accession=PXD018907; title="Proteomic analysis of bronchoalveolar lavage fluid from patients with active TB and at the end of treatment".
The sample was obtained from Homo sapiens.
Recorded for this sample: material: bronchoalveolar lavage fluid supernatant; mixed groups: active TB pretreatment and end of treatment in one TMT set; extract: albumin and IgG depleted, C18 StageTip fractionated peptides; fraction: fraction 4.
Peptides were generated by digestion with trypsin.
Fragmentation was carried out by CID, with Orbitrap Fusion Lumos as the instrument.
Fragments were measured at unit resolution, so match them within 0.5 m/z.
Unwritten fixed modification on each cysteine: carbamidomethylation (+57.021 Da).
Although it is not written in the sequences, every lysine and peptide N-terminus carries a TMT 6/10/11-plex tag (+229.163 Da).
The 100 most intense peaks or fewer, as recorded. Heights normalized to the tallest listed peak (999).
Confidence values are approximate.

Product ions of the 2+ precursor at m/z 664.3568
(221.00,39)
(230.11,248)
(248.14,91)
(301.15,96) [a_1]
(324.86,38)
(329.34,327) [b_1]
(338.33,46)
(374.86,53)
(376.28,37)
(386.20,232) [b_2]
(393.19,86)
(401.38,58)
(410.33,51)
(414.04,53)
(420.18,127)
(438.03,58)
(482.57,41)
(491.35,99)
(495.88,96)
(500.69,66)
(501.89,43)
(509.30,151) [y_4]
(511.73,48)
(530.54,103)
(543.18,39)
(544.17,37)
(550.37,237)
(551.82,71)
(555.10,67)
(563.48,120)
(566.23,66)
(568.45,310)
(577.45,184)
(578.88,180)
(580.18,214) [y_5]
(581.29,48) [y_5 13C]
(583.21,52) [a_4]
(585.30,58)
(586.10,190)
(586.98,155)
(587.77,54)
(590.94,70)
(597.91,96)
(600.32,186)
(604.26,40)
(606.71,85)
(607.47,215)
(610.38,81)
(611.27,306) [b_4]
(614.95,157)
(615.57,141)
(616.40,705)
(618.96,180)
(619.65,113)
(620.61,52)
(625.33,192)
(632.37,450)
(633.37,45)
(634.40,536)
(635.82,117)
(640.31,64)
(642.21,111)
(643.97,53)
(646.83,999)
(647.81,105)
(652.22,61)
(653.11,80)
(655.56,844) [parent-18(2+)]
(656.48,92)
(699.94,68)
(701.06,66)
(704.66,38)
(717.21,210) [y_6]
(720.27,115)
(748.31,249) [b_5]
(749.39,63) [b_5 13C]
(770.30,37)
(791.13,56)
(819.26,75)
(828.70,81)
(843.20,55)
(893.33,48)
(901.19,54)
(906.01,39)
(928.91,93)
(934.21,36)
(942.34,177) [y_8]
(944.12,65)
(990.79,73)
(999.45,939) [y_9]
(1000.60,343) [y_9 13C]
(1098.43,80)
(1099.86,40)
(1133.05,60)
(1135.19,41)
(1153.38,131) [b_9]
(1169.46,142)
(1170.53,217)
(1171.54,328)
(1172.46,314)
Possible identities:
#1 VGPQHAGNYR - 0.98
PTMs: only the fixed ones | Elemental formula: C55[13C]4H91N18[15N]O16 | Precursor error: -0.4 ppm | Bonds covered: 6 of 9 | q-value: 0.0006 | Organism: Homo sapiens | Precursor neutral mass: 1326.699 Da | Residues whose order the peaks leave open: P3-Q4, G7-Y9